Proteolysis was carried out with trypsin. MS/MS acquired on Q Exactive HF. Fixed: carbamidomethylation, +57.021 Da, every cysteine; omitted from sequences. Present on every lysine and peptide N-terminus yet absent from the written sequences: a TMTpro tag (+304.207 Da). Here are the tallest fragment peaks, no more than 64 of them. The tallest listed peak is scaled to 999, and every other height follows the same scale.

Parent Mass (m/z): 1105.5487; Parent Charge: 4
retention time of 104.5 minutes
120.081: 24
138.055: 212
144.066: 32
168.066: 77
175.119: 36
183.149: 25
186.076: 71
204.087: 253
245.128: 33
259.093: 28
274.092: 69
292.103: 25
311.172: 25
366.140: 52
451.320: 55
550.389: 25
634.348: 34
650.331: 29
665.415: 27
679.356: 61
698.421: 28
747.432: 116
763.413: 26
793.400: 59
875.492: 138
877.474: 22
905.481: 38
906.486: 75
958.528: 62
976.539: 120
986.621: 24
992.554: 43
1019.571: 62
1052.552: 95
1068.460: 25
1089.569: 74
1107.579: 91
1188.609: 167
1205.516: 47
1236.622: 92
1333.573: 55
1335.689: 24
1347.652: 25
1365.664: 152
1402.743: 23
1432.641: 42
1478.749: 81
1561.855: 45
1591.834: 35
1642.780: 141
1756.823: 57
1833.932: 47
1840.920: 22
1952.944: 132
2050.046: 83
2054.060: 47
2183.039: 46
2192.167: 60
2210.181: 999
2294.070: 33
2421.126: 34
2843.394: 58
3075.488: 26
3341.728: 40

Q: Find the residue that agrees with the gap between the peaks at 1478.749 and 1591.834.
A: Between the peaks lies a gap of 113.085, matching leucine or isoleucine (L/I), for which the residue mass is 113.084.

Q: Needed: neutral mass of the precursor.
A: 4418.166 Da [(m/z − 1.00728) × 4].

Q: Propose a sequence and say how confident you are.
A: NNTIQTMEELLFELQQTEPVNPIVQHCDNPPFYR
P(correct): 99%
Lower-ranked matches: none

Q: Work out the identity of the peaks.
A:
- 1365.664: b9
- 1642.780: y13
- 875.492: b5
- 1952.944: y16
- 976.539: b6
- 747.432: b4
- 1236.622: b8
- 1107.579: b7
- 1478.749: b10
- 1089.569: b7-H2O
- 958.528: b6-H2O
- 679.356: y5
- 793.400: y6
- 1756.823: y14
- 1333.573: y10
- 1205.516: y9
- 2183.039: y18
- 1432.641: y11
- 175.119: y1
- 1591.834: b11
- 2421.126: y20-H2O
- 634.348: b3
- 2294.070: y19-NH3
- 311.172: int PVN
- 1347.652: b9-H2O
- 1068.460: y8
- 120.081: imm F

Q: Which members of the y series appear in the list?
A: y1, y5, y6, y8, y9, y10, y11, y13, y14, y16 and y18.

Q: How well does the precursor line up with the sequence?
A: Theoretical m/z = 1105.5482, thus error = +0.5 ppm.

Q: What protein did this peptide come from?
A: FRY microtubule binding protein (Fry, A0A096MKB4), residues 1529 to 1562; number of other genes with the same peptide: 1.

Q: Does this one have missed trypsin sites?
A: Count: 0.